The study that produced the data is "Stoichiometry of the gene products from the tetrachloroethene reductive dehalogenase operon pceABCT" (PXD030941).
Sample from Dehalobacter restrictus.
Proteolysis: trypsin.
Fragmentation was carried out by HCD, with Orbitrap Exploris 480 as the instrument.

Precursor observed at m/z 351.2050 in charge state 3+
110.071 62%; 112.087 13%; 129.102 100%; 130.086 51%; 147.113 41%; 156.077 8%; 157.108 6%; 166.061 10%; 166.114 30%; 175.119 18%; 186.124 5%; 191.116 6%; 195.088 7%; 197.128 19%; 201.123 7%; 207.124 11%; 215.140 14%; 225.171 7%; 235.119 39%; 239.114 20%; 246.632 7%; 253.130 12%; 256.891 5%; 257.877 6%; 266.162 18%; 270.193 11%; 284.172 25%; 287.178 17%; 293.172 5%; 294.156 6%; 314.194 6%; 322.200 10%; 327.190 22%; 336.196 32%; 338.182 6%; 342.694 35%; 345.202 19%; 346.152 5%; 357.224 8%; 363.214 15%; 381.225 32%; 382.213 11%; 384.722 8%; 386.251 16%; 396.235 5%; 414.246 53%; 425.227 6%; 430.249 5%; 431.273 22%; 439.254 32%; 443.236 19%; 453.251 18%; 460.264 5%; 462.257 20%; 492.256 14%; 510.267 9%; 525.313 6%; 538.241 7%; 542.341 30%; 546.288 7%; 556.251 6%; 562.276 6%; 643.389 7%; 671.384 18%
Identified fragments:
| m/z | ion |
|---|---|
| 147.113 | y1 +K |
| 284.172 | y2 +H |
| 381.225 | y3 +P |
| 191.116 | y3++ |
| 510.267 | y4 +E |
| 270.193 | b2 +RI |
| 357.224 | b3 +S |
| 414.246 | b4 +G |
| 542.341 | b5 +K |
| 671.384 | b6 +E |
| 336.196 | b6++ |
| 384.722 | b7++ +P |
| 453.251 | b8++ +H |
| 129.102 | y1-H2O |
| 130.086 | y1-NH3 |
| 266.162 | y2-H2O |
| 363.214 | y3-H2O |
| 492.256 | y4-H2O |
| 246.632 | y4-H2O++ |
| 396.235 | b4-H2O |
| 525.313 | b5-NH3 |
| 327.190 | b6-H2O++ |
| 386.251 | a4 |
| 643.389 | a6 |
| 345.202 | parent-H2O+++ |
| 186.124 | internal-GK |
| 201.123 | internal-IS |
| 207.124 | internal-PH-CO |
| 235.119 | internal-PH |
| 110.071 | imm(H) |
| 112.087 | imm(R-NH3) |
Possible sequences:
* RISGKEPHK (prob. 0.99)
Modified residues: none
Formula: C45H78N16O13
Precursor error: -0.2 ppm
Bonds covered: 7 of 8
Precursor neutral mass: 1050.593 Da